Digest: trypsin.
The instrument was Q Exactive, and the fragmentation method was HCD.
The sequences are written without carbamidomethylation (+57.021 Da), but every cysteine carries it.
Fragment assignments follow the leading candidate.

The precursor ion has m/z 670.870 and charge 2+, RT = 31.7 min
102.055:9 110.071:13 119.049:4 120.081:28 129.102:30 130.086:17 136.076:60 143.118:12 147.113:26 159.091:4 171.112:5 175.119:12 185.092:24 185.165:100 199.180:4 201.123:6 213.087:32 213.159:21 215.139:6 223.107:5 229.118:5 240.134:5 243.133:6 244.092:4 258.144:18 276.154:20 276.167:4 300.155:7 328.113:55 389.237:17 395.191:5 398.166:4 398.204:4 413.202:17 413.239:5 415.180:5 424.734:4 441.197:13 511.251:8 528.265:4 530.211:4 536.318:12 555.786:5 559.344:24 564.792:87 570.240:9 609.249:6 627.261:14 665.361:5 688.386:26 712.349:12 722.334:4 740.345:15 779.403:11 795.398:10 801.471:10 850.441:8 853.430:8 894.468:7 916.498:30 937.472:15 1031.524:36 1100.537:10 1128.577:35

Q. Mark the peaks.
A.
y_1: 147.113
y_2: 276.154
y_3: 389.237
y_5: 559.344
y_6: 688.386
y_7: 801.471
y_8: 916.498
y_9: 1031.524
y_10: 1128.577
y_10++: 564.792
b_2: 213.159
y_1-H2O: 129.102
y_1-NH3: 130.086
y_2-H2O: 258.144
y_10-H2O++: 555.786
a_2: 185.165
int. GI-CO: 143.118
int. GI: 171.112
int. PD-CO: 185.092
int. DI-CO: 201.123
int. PD: 213.087
int. IE-CO: 215.139
int. DI: 229.118
int. IE: 243.133
int. IEG: 300.155
int. PDD: 328.113
int. IEGI: 413.239
int. DIEG: 415.180
int. PDDI: 441.197
int. PDDIE: 570.240
int. PDDIEG: 627.261
E immonium: 102.055

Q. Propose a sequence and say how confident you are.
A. LVPDDIEGIIEK
ID confidence: confident
Lower-ranked matches: none close

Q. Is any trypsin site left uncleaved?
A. Zero.

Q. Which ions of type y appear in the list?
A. y1, y2, y3, y5, y6, y7, y8, y9 and y10.

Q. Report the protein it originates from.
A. NADH-quinone oxidoreductase, E subunit (Cthe_0338, A3DC97, Acetivibrio thermocellus), residues 150 to 161.

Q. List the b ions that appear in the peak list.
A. b2.